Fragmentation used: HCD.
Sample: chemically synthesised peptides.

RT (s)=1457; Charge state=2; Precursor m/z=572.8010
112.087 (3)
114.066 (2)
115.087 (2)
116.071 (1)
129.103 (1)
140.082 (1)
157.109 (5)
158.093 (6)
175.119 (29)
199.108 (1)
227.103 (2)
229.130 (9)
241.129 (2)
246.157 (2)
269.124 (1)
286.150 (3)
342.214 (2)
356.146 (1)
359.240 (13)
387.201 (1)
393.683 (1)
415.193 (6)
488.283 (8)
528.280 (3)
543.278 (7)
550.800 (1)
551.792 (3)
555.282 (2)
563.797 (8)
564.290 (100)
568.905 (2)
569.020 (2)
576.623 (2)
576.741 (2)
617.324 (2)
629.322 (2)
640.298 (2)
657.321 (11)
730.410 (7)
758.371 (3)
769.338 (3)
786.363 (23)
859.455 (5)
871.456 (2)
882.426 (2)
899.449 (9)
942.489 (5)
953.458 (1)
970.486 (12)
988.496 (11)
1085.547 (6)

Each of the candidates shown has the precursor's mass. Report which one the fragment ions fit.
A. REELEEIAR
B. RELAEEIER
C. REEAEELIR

A. Per candidate, the matched b and y ions number 16 for A, 5 for B and 7 for C.

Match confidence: firm
Peak labels:
| m/z | ion |
|---|---|
| 564.290 | p-NH3++ |
| 175.119 | y1 |
| 786.363 | b6 |
| 359.240 | y3 |
| 970.486 | b8 |
| 988.496 | y8 |
| 657.321 | b5 |
| 229.130 | y2-NH3 |
| 899.449 | b7 |
| 488.283 | y4 |
| 563.797 | p-H2O++ |
| 730.410 | y6 |
| 415.193 | b3 |
| 158.093 | y1-NH3 |
| 942.489 | a8 |
| 859.455 | y7 |
| 157.109 | y1-H2O |
| 112.087 | Imm-R-NH3 |
| 758.371 | a6 |
| 769.338 | b6-NH3 |
| 528.280 | b4 |
| 286.150 | b2 |
| 617.324 | y5 |
| 246.157 | y2 |
| 871.456 | a7 |
| 342.214 | y3-NH3 |
| 629.322 | a5 |
| 640.298 | b5-NH3 |
| 882.426 | b7-NH3 |
| 269.124 | b2-NH3 |
| 953.458 | b8-NH3 |
| 387.201 | a3 |
| 393.683 | b6++ |